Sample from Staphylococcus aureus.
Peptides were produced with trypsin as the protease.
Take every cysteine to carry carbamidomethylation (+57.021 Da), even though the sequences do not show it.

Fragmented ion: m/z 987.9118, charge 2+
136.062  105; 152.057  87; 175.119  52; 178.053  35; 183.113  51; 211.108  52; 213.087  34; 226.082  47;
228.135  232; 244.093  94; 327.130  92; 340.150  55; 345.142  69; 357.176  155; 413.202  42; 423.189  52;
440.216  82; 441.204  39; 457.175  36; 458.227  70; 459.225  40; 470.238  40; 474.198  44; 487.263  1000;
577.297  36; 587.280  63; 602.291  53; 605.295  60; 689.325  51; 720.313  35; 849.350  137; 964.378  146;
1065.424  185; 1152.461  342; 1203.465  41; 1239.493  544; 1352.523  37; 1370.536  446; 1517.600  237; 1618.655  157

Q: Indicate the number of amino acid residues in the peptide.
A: Number of residues: 17.

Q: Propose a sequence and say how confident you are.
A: LNETFMSSTDCSDPSQR, probability 99%

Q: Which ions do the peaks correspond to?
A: y1 175.12, y4 487.26, y5 602.29, y6 689.33, y7 849.35, y8 964.38, y9 1065.42, y10 1152.46, y11 1239.49, y12 1370.54, y13 1517.60, y14 1618.66, b2 228.14, b3 357.18, b4 458.23, b5 605.30, y4-NH3 470.24, y12-H2O 1352.52, b2-NH3 211.11, b3-NH3 340.15, b4-H2O 440.22, b4-NH3 441.20, b5-H2O 587.28, a5 577.30, int. DP 213.09, int. NE-H2O 226.08, int. NE 244.09, int. NET-H2O 327.13, int. NET 345.14